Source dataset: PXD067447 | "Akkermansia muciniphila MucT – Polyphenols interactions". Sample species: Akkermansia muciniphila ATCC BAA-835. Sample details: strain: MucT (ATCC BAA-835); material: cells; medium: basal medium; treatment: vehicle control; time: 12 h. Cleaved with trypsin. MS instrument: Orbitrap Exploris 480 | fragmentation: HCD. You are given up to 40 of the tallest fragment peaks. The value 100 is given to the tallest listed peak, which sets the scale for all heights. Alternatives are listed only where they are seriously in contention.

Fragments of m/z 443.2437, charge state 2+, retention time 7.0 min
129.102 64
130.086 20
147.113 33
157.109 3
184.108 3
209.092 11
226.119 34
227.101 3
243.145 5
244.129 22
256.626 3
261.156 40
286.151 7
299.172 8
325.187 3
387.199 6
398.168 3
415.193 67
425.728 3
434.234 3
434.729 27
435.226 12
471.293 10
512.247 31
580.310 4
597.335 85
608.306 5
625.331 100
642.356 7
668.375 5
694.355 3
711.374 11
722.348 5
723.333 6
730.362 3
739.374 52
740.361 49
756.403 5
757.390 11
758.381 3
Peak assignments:
| m/z | ion |
|---|---|
| 147.113 | y1 |
| 261.156 | y2 |
| 471.293 | y4 |
| 286.151 | b2 |
| 415.193 | b3 |
| 512.247 | b4 |
| 256.626 | b4++ |
| 625.331 | b5 |
| 739.374 | b6 |
| 129.102 | y1-H2O |
| 130.086 | y1-NH3 |
| 243.145 | y2-H2O |
| 244.129 | y2-NH3 |
| 711.374 | y6-H2O |
| 398.168 | b3-NH3 |
| 608.306 | b5-NH3 |
| 722.348 | b6-NH3 |
| 387.199 | a3 |
| 597.335 | a5 |
| 434.234 | precursor-H2O++ |
| 434.729 | precursor-NH3++ |
| 209.092 | internal EP-H2O |
| 227.101 | internal EP |
| 325.187 | internal PIN |
Match: REEPINK
Match probability: 0.99
Modifications: none; Theoretical neutral mass: 884.4716 Da; Error: +1.4 ppm; Explained intensity: 79%; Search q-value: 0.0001; Protein match: Uncharacterized protein (Amuc_0464, B2UNJ0); Location: 163-169; Taxon: Akkermansia muciniphila